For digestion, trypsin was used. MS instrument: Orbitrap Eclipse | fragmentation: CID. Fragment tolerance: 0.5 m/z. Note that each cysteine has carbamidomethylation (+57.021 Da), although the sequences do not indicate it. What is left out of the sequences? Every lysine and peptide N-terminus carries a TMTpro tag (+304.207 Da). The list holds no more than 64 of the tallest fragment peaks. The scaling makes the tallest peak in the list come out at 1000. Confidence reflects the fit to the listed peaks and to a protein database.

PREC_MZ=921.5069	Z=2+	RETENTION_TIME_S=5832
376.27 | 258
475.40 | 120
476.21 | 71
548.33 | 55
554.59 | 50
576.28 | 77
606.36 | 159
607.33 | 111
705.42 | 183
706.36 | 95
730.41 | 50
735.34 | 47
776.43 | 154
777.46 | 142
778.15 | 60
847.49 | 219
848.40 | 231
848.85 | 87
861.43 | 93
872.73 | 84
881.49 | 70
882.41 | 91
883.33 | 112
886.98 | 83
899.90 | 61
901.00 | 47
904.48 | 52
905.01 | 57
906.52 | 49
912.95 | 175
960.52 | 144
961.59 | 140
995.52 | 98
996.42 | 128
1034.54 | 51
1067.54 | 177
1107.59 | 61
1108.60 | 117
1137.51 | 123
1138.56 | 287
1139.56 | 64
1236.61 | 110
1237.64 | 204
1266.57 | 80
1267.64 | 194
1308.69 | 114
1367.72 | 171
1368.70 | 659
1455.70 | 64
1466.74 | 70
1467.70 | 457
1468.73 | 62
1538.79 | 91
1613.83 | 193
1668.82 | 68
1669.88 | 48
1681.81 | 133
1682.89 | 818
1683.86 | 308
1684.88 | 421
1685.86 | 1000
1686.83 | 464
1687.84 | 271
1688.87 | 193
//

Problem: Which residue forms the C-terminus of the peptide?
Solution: It is arginine (R).

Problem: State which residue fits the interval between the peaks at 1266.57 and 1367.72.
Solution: The distance between the peaks is 101.15, which fits the residue mass of threonine (T), 101.05.

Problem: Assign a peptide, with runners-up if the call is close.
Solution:
* AVTEAALFEAFGGVR | very high

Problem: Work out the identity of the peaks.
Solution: b1 at 376.27, b2 at 475.40, a3 at 548.33, b3 at 576.28, y6 at 606.36, b4 at 705.42, b4 isotope at 706.36, y7 at 735.34, b5 at 776.43, b6 at 847.49, y8 at 882.41, b7 at 960.52, y9 at 995.52, b8 at 1107.59, y11 at 1137.51, b9 at 1236.61, y12 at 1266.57, y13 at 1367.72, y14 at 1466.74

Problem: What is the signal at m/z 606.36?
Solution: That peak, m/z 606.36, is y6: the last 6 residues (AFGGVR), charge 1+.

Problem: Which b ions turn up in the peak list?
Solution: b1, b2, b3, b4, b5, b6, b7, b8 and b9.

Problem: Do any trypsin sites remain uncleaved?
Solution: It has none.